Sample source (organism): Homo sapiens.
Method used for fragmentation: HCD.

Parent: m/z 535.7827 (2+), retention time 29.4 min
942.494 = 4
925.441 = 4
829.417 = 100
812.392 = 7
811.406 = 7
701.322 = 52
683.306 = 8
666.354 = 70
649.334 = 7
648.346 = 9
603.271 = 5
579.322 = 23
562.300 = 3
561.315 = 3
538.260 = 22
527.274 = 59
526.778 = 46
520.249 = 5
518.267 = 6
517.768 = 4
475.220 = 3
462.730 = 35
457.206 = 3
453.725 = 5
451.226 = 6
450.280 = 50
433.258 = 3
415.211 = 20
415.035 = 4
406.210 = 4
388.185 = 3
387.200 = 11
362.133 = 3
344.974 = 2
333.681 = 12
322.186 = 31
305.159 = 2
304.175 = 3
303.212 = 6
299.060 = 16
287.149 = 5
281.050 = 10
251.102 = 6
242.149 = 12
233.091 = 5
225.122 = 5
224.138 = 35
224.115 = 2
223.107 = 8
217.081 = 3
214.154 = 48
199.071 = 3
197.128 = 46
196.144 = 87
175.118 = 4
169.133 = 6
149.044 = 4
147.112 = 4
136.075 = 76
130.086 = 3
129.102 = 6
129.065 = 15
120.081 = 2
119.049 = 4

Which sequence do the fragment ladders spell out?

The 2+ precursor at m/z 535.7827 corresponds to a neutral mass of 1069.551 Da.

Series: y; read from: C-terminus; start: water plus a proton (19.018):
y1 147.112: +128.094 = K
y2 303.212: +156.100 = R
y3 450.280: +147.068 = F
y4 579.322: +129.042 = E
y5 666.354: +87.032 = S
y6 829.417: +163.063 = Y
y7 942.494: +113.077 = L/I
Whole peptide (MH+) minus the last y ion: 128.06 = Q

The assignment is QIYSEFRK, and calculation gives its mass as 1069.556 Da. These steps cannot tell L from I.

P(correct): 0.99
Peak annotations: 120.081 immonium F; 129.102 y1-H2O; 130.086 y1-NH3; 136.075 immonium Y; 147.112 y1; 199.071 internal SE-H2O; 214.154 a2; 217.081 internal SE; 223.107 internal YS-CO; 224.138 b2-H2O; 225.122 b2-NH3; 233.091 internal YS-H2O; 242.149 b2; 251.102 internal YS; 303.212 y2; 304.175 internal FR; 333.681 y5++; 387.200 b3-H2O; 388.185 b3-NH3; 406.210 y6-H2O++; 415.211 y6++; 433.258 y3-NH3; 450.280 y3; 453.725 b7-H2O++; 462.730 b7++; 475.220 b4-NH3; 520.249 internal SEFR; 526.778 parent-H2O++; 527.274 parent-NH3++; 561.315 y4-H2O; 562.300 y4-NH3; 579.322 y4; 603.271 b5-H2O; 648.346 y5-H2O; 649.334 y5-NH3; 666.354 y5; 811.406 y6-H2O; 812.392 y6-NH3; 829.417 y6; 942.494 y7